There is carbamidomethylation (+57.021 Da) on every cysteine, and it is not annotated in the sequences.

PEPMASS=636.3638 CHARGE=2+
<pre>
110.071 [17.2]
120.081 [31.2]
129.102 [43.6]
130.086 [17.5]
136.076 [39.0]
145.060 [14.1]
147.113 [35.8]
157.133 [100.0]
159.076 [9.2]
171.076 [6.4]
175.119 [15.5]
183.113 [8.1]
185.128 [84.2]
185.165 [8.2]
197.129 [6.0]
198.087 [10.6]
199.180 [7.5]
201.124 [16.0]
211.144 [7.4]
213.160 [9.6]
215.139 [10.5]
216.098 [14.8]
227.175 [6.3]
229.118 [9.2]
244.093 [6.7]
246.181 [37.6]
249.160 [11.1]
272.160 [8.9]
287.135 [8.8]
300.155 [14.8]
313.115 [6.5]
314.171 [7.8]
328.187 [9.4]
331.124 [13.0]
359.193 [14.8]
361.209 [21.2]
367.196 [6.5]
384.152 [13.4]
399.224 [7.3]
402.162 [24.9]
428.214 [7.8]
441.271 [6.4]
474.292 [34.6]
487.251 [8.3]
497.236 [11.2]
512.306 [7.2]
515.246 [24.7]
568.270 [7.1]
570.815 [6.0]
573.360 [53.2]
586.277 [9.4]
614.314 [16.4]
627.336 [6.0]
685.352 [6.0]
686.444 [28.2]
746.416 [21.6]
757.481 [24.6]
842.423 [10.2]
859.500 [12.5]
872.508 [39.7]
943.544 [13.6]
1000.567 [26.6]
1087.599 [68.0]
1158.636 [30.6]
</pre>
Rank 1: IASGADAIVLDVK
Confidence: high
PTMs: none
Formula: C56H98N14O19
Mass error: -0.2 ppm
Intensity explained: 73%
Peak identities: 129.102 -> y1-H2O | 130.086 -> y1-NH3 | 145.060 -> internal-SG | 147.113 -> y1 | 157.133 -> a2 | 159.076 -> internal-AS | 185.128 -> b2 | 185.165 -> internal-IV-CO | 198.087 -> internal-ASG-H2O | 201.124 -> internal-LD-CO | 213.160 -> internal-IV | 216.098 -> internal-ASG | 229.118 -> internal-LD | 244.093 -> internal-GAD | 246.181 -> y2 | 272.160 -> b3 | 287.135 -> internal-ASGA | 300.155 -> internal-DAI | 328.187 -> internal-VLD | 331.124 -> internal-SGAD | 361.209 -> y3 | 399.224 -> internal-DAIV | 441.271 -> internal-IVLD | 474.292 -> y4 | 487.251 -> a6 | 497.236 -> b6-H2O | 515.246 -> b6 | 568.270 -> b7-H2O | 570.815 -> y12-H2O^2 | 573.360 -> y5 | 586.277 -> b7 | 686.444 -> y6 | 757.481 -> y7 | 872.508 -> y8 | 943.544 -> y9 | 1000.567 -> y10 | 1087.599 -> y11 | 1158.636 -> y12

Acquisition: Proteins were proteolysed with trypsin. Acquired on Orbitrap Exploris 480 with HCD.